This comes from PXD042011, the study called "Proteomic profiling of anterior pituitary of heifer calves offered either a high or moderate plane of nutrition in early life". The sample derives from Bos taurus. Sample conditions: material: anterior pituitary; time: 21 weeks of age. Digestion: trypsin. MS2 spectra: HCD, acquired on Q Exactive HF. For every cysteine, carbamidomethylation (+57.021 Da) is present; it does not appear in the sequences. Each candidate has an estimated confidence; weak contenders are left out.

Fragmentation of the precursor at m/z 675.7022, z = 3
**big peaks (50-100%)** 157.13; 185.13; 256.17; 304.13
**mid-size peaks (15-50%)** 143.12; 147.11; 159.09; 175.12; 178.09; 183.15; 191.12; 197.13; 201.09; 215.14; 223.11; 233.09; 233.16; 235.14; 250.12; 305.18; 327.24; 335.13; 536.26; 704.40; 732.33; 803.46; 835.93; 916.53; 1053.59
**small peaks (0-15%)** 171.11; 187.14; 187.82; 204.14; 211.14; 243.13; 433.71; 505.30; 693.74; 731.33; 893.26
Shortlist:
#1 IAAVWSGWTHLVAQTVTGK: high
Modifications: none; Chemical formula: C94H145N25O25; Share of listed intensity explained: 49%; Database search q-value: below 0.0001; From protein: Secretion-regulating guanine nucleotide exchange factor (SERGEF, Q3MHW0); Location: 267-285
Ion assignments:
185.13 → b2
256.17 → b3
157.13 → a2
159.09 → imm. W
305.18 → y3
704.40 → y7
147.11 → y1
143.12 → AV-CO internal
1053.59 → y10
916.53 → y9
835.93 → y15²⁺
803.46 → y8
204.14 → y2
171.11 → AV internal
505.30 → y5